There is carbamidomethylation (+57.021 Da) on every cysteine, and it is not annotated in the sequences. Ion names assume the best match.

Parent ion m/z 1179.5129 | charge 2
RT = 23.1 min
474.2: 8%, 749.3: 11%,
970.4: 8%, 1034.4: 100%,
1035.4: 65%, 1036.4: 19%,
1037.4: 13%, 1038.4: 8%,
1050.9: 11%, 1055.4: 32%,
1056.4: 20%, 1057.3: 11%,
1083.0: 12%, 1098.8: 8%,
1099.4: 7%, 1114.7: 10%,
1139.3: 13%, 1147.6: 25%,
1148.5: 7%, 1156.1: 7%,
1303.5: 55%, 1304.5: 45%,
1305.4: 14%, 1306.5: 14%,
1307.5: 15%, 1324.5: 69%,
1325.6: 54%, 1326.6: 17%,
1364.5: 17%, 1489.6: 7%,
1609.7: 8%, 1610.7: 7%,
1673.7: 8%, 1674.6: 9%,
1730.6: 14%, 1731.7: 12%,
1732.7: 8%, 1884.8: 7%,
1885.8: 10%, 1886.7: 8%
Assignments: 474.2 is y4, 749.3 is y7 +AGM(ox), 1034.4 is y10 +P(ox)GD, 1303.5 is y13 +P(ox)GV, 1489.6 is y15 +GE, 1673.7 is y17 +PS, 1730.6 is y18 +G, 1050.9 is y22^2+, 1055.4 is b12, 1324.5 is b15 +P(ox)GV, 1609.7 is b18 +P(ox)GD, 1884.8 is b21 +AGM(ox), 1307.5 is b15-NH3, 1035.4 is y10 iso1, 1056.4 is b12 iso1, 1304.5 is y13 iso1, 1325.6 is b15 iso1, 1610.7 is b18 iso1, 1674.6 is y17 iso1, 1731.7 is y18 iso1, 1885.8 is b21 iso1
Ranking:
1. AGELGEAGPSGEP(ox)GVP(ox)GDAGM(ox)P(ox)GER, 0.40
2. anything else, 0.60
Neutral mass: 2357.011 Da

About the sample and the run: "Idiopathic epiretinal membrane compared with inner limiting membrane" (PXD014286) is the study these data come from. Derived from Homo sapiens. Protease: trypsin. Run on Orbitrap Fusion, fragmented with CID. Fragment m/z values are accurate only to about 0.5.